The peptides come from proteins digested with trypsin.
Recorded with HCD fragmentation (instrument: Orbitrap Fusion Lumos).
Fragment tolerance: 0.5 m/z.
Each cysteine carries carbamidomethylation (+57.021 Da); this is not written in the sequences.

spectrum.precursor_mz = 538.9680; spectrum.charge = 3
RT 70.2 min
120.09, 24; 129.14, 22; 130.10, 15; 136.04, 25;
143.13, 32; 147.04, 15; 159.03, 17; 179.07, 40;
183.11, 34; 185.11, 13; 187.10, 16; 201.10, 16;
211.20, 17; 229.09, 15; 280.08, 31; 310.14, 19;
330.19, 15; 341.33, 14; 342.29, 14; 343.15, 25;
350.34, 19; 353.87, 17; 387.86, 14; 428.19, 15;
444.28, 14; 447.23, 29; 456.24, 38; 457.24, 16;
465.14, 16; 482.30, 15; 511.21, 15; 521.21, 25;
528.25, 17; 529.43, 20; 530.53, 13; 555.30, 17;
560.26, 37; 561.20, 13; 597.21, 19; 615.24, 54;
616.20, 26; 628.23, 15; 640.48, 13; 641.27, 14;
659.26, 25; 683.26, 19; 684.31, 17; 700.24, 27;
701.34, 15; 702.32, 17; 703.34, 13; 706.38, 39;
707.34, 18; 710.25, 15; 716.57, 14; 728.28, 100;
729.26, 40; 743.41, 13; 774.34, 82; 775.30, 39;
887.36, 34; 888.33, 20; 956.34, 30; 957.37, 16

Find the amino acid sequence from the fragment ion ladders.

Given a precursor m/z of 538.9680 and a charge of 3+, the neutral mass equals 1613.882 Da.

y ions read from the C-terminal end; the starting point is water plus a proton (19.018):
y1 147.04: +128.02 = K/Q
y2 310.14: +163.10 = Y
y3 447.23: +137.09 = H
y4 560.26: +113.03 = L/I
y5 659.26: +99.00 = V
y6 774.34: +115.08 = D
y7 887.36: +113.02 = L/I
Final y -> MH+: 727.53 = a gap, left open

In the b series, reading runs from the N-terminus and begins at a proton (1.007):
b? 615.24: +614.23 = a gap, left open
b? 728.28: +113.04 = L/I
b? 956.34: +228.06 = possibly D + L/I, or E + V, or M + P, or N + N

That gives <614.23>LLDVLHY(K/Q); these steps do not settle the rest. L stands for leucine or isoleucine, which have the same mass.

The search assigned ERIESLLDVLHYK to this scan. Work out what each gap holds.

The gap of 614.23 is ERIES, calculated 614.302.
The whole peptide comes to 1613.878 Da, against 1613.882 measured.

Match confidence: 99%
Assigned peaks:
* 728.28 = b6
* 774.34 = y6
* 615.24 = b5
* 729.26 = b6 iso1
* 775.30 = y6 iso1
* 560.26 = y4
* 887.36 = y7
* 956.34 = b8
* 447.23 = y3
* 616.20 = b5 iso1
* 136.04 = Imm-Y
* 659.26 = y5
* 888.33 = y7 iso1
* 310.14 = y2
* 597.21 = b5-H2O
* 528.25 = b4 or b9(2+)
* 957.37 = b8 iso1
* 147.04 = y1
* 710.25 = b6-H2O
* 330.19 = y5(2+)
* 511.21 = b4-NH3
* 444.28 = y7(2+)
* 641.27 = y5-H2O
* 387.86 = y6(2+)
* 561.20 = y4 iso1
* 743.41 = y12(2+)